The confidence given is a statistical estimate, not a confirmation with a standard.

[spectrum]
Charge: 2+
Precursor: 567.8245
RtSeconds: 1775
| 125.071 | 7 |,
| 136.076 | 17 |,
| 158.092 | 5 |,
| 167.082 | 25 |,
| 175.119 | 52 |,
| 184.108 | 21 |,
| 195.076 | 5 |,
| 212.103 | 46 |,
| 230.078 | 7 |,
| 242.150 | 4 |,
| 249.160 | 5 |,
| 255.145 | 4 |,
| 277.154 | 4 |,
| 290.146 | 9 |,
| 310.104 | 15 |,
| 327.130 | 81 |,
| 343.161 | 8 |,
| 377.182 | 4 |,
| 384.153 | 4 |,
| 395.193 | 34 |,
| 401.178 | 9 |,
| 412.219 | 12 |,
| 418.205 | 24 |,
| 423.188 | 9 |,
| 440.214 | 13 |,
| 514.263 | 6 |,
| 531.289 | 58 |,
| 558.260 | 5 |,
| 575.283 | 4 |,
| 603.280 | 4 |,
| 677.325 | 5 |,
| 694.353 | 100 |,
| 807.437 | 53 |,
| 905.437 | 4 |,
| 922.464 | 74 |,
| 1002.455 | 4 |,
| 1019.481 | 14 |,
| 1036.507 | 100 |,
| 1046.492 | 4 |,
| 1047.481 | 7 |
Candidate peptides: {"IEELKDFLK": "60%"}
Observed mass: 1133.634 Da
Identified fragments: none

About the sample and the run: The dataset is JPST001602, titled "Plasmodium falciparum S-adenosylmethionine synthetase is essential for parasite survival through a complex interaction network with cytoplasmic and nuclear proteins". Recorded for this sample: organism: Plasmodium falciparum; strain: NF54; extract: streptavidin pull-down of biotinylated proteins; method: nanoLC-MS/MS Orbitrap Exploris 480 DDA positive mode. Proteolysis was carried out with trypsin. Note that fragmentation was by HCD.